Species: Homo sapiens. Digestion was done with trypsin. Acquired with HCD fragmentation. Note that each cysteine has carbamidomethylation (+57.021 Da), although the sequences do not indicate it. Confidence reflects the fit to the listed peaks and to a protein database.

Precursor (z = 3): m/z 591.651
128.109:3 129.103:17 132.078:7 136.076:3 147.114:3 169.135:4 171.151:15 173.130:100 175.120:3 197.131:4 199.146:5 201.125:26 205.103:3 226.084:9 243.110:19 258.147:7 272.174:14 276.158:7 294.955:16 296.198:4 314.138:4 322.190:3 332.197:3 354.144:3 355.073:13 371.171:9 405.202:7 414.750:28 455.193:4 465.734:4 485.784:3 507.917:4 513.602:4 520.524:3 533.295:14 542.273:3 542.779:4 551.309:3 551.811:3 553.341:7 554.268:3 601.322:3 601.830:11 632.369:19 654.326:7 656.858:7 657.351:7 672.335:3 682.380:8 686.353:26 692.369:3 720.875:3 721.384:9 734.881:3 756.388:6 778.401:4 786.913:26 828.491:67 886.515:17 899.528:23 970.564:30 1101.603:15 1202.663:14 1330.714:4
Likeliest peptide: TVNQQTMAAPVVKEEK - 99%
PTMs: none; Backbone bonds with an ion: 12 of 15; Residues whose order the peaks leave open: T1-V2, N3-Q4, P10-V11
Fragment matches: 129.103 = y_1-H2O, 147.114 = y_1, 169.135 = int PV-CO, 171.151 = int VV-CO, 173.130 = a_2, 197.131 = int PV, 199.146 = int VV, 201.125 = b_2, 243.110 = int NQ, 258.147 = y_2-H2O, 276.158 = y_2, 296.198 = int PVV, 371.171 = int NQQ, 405.202 = y_3, 414.750 = y_7 2+, 485.784 = y_9 2+, 533.295 = y_4, 551.309 = y_10 2+, 551.811 = y_10 2+ isotope, 553.341 = int PVVKE, 554.268 = b_5-NH3, 601.830 = y_11 2+, 632.369 = y_5, 654.326 = b_6-H2O, 656.858 = y_12-H2O 2+, 657.351 = y_12-NH3 2+, 672.335 = b_6, 682.380 = int PVVKEE, 721.384 = y_13-NH3 2+, 778.401 = y_14-NH3 2+, 786.913 = y_14 2+, 828.491 = y_7, 899.528 = y_8, 970.564 = y_9, 1101.603 = y_10, 1202.663 = y_11, 1330.714 = y_12